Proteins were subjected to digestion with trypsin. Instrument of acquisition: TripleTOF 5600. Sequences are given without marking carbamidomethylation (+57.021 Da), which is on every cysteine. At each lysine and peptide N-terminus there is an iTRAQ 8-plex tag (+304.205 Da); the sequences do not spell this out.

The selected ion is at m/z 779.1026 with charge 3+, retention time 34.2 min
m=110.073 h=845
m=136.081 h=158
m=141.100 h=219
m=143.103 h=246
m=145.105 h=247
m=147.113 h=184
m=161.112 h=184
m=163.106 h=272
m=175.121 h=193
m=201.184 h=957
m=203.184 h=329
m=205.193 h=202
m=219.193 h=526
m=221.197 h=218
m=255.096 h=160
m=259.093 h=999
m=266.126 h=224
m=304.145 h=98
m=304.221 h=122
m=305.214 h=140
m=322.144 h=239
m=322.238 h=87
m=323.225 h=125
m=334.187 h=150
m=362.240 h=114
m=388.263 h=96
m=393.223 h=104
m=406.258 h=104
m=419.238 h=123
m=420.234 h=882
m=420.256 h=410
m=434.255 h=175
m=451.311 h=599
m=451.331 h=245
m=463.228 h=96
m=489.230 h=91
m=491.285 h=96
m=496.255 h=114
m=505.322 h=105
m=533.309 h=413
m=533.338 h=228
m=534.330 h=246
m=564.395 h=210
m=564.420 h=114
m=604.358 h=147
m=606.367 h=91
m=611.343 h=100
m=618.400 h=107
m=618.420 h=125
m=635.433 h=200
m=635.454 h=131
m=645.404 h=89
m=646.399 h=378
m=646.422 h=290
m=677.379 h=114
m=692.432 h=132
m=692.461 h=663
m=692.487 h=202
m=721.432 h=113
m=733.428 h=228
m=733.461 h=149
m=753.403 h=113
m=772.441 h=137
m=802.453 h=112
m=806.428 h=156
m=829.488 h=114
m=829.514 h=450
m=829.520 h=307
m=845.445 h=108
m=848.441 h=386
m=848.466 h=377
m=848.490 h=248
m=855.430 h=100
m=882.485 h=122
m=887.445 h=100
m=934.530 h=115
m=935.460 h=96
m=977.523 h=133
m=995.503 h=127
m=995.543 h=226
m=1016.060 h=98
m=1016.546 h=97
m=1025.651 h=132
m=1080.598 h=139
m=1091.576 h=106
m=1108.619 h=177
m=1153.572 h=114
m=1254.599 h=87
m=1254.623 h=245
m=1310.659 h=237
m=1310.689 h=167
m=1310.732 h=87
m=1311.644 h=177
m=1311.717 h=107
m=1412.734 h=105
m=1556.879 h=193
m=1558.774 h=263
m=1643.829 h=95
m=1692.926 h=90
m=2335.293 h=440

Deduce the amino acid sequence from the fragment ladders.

The precursor appears at m/z 779.1026 with charge 3+; its neutral mass is 2334.286 Da.

y series read C-terminus first; origin at water plus a proton (19.018):
y1 451.311: +432.293 = K(+304.21)
y2 564.395: +113.084 = L/I
y3 635.433: +71.038 = A
y4 692.461: +57.028 = G
y5 829.520: +137.059 = H
y7 1025.651: +196.131 = possibly P + V
Mass difference, last y ion to MH+: 1309.64 = residues not identified by this step

The b series is read from the N-terminus and starts from a proton (1.007):
b1 420.234: +419.227 = D with the terminal +304.21
b2 533.309: +113.075 = L/I
b3 646.399: +113.090 = L/I
b4 733.428: +87.029 = S
b5 848.466: +115.038 = possibly D
b6 995.543: +147.077 = F
b7 1108.619: +113.076 = L/I
b9 1310.689: +202.070 = possibly A + M, or D + S

Result: DLLS[115.038]FL[202.070][196.131]HGALK, incomplete where a mass is shown. L stands for leucine or isoleucine, which have the same mass.

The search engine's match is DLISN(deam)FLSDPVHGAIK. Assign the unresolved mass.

N(deam) weighs 115.027, for the gap of 115.038.
SD weighs 202.059, for the gap of 202.070.
PV weighs 196.121, for the gap of 196.131.
The whole peptide comes to 2334.304 Da, against 2334.286 measured.

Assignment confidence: 99%
Labelled peaks:
110.073	immonium H
420.234	b1
451.311	y1
505.322	a2
533.309	b2
564.395	y2
618.420	a3
635.433	y3
646.399	b3
692.461	y4
733.428	b4
829.520	y5
845.445	y13^2
848.466	b5
977.523	b6-H2O
995.543	b6
1025.651	y7
1091.576	b7-NH3
1108.619	b7
1310.689	b9
1643.829	b12
2335.293	precursor